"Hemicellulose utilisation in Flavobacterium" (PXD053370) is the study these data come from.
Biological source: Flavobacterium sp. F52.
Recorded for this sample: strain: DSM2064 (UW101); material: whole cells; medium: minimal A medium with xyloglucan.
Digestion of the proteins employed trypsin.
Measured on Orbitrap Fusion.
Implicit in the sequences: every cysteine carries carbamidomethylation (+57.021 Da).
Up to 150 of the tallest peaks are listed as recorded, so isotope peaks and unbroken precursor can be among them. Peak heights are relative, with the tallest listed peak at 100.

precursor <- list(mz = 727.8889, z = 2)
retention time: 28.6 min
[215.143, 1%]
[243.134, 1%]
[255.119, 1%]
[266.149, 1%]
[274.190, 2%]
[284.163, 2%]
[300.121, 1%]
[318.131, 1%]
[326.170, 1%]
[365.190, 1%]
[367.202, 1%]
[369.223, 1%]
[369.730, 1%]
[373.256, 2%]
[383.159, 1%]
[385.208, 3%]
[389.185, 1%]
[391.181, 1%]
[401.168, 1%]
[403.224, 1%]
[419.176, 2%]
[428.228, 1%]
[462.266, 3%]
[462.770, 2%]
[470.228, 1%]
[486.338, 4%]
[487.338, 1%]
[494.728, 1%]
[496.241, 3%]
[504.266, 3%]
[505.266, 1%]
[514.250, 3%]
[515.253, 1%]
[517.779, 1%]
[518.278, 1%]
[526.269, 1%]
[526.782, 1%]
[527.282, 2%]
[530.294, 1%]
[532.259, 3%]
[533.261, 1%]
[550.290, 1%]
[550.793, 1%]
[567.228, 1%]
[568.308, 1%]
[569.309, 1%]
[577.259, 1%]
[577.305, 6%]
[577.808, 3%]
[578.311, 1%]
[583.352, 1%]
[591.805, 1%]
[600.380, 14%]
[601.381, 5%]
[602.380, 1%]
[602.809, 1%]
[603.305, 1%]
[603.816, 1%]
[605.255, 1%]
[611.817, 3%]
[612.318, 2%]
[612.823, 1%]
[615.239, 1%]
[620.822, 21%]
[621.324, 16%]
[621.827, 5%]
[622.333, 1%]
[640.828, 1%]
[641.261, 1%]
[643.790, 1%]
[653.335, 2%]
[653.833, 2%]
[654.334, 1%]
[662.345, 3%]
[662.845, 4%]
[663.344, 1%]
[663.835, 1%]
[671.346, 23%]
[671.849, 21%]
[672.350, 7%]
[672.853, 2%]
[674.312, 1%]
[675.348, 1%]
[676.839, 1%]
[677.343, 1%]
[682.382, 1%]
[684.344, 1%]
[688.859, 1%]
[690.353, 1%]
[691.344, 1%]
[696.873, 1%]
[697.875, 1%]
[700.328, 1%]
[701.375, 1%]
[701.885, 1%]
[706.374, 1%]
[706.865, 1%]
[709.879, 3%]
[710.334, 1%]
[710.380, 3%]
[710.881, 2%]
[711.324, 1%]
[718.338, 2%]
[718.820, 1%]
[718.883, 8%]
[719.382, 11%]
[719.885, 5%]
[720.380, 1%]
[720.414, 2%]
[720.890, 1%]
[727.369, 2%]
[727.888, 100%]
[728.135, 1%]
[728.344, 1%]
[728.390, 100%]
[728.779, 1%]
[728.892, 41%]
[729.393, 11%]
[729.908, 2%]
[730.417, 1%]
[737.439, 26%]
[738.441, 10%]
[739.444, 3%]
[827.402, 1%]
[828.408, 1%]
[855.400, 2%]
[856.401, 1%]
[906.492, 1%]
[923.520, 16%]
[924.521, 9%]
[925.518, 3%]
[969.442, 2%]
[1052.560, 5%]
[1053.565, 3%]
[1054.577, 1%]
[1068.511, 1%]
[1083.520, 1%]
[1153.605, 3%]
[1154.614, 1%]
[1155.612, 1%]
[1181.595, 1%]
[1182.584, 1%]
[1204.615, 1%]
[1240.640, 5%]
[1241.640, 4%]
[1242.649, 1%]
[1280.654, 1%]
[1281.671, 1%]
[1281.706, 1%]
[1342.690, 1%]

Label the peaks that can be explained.
b2	215.14
y2	274.19
b3-H2O	284.16
int(STE)	318.13
int(HNL)	365.19
y6(2+)	369.22
y3	373.26
b4-H2O	385.21
b4	403.22
int(TSTE)	419.18
y7(2+)	462.27
y7(2+) M+1	462.77
y4	486.34
y4 M+1	487.34
a5	504.27
a5 M+1	505.27
b5-H2O	514.25
b5-H2O M+1	515.25
y8-H2O(2+)	517.78
y8-H2O(2+) M+1	518.28
y8(2+)	526.78
b5	532.26
b5 M+1	533.26
int(EWHN)	567.23
y9-H2O(2+)	568.31
y9(2+)	577.31
y9(2+) M+1	577.81
y9(2+) M+2	578.31
y5-NH3	583.35
y5	600.38
y5 M+1	601.38
y5 M+2	602.38
y10-H2O(2+)	611.82
y10-H2O(2+) M+1	612.32
y10-H2O(2+) M+2	612.82
y10(2+)	620.82
y10(2+) M+1	621.32
y10(2+) M+2	621.83
y10(2+) M+3	622.33
b11(2+)	640.83
y11-H2O(2+)	662.35
y11-NH3(2+)	662.85
y11-NH3(2+) M+1	663.34
y11(2+)	671.35
y11(2+) M+1	671.85
y11(2+) M+2	672.35
y11(2+) M+3	672.85
b6-H2O	700.33
b6	718.34
precursor-H2O(2+)	718.88
precursor-NH3(2+)	719.38
precursor-NH3(2+) M+1	719.89
precursor-NH3(2+) M+2	720.38
y6-NH3	720.41
precursor(2+)	727.89
precursor(2+) M+1	728.39
precursor(2+) M+2	728.89
precursor(2+) M+3	729.39
y6	737.44
y6 M+1	738.44
y6 M+2	739.44
a7	827.40
b7	855.40
b7 M+1	856.40
y7-NH3	906.49
y7	923.52
y7 M+1	924.52
y7 M+2	925.52
b8	969.44
y8	1052.56
y8 M+1	1053.57
y8 M+2	1054.58
y9	1153.61
y9 M+1	1154.61
y9 M+2	1155.61
b10	1181.60
y10	1240.64
y10 M+1	1241.64
y10 M+2	1242.65
b11	1280.65

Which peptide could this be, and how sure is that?
ITSTEWHNLVVR [99%]

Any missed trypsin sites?
Missed cleavages: none.

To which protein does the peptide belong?
Single-stranded DNA-binding protein (ssb_1, A0AAC9GHF3, Flavobacterium anhuiense), residues 57 to 68; it is shared, with other genes numbering 1.

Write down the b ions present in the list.
b2, b4, b5, b6, b7, b8, b10 and b11.

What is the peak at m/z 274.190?
You are looking at y2 at m/z 274.190, which corresponds to the last 2 residues (VR), charge 1+.